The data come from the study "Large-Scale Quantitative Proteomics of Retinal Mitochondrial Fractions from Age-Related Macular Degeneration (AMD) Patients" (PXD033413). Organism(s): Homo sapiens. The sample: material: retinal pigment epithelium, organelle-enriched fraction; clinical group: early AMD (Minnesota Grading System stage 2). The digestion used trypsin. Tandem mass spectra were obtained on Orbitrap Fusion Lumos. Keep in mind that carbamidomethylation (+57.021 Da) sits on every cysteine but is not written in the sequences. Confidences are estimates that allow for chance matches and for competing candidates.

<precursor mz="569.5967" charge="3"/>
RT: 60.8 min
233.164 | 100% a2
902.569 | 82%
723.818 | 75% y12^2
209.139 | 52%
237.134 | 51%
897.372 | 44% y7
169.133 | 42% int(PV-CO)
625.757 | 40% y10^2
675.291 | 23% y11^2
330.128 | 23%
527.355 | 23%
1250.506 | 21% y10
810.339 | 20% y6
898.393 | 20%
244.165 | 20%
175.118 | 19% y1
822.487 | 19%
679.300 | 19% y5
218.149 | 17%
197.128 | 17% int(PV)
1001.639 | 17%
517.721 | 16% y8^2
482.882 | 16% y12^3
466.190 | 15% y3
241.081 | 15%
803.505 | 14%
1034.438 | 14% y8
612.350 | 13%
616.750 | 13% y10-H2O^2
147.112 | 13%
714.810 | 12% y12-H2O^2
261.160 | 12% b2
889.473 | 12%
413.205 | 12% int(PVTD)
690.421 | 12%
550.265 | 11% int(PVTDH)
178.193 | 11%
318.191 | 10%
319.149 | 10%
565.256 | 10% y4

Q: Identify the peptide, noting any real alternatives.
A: FIPVTDHSMNVCMR (confident)